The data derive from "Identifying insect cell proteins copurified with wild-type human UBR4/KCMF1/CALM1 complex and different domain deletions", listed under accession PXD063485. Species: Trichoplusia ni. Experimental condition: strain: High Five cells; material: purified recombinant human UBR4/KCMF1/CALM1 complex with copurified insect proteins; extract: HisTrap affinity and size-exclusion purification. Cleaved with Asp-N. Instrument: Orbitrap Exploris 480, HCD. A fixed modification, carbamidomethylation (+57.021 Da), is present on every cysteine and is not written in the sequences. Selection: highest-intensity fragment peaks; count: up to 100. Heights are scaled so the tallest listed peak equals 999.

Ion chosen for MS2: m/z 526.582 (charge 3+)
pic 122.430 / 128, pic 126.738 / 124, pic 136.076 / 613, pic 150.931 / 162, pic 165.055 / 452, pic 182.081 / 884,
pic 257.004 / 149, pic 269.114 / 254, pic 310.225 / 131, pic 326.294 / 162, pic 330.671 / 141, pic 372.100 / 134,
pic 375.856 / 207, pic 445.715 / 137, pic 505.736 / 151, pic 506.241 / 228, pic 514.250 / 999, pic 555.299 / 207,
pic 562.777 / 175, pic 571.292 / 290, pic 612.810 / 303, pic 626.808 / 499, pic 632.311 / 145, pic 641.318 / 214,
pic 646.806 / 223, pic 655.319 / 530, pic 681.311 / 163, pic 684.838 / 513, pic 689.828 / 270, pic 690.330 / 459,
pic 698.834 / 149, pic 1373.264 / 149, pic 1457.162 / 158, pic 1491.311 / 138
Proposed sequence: DRHRHPNNPQGSY - 0.90
Modified residues: none
Chemical formula: C65H96N26O21
Calculated monoisotopic mass: 1576.7243 Da
Share of listed intensity explained: 49%
Bond coverage: 5 of 12
Source protein: Tight junction protein ZO-1-like isoform X1 (LOC113499368, A0A7E5W4N3)
Protein positions: 1062-1074
Precursor neutral mass: 1576.724 Da
Stretches of unproven order: D1-N8
Fragment assignments:
ion	m/z
imm. Y	136.076
y1+	182.081
y2+	269.114
b8-NH3++	505.736
b8++	514.250
b9++	562.777
b10++	626.808
b11-NH3++	646.806
b11++	655.319
b12-H2O++	689.828
b12++	698.834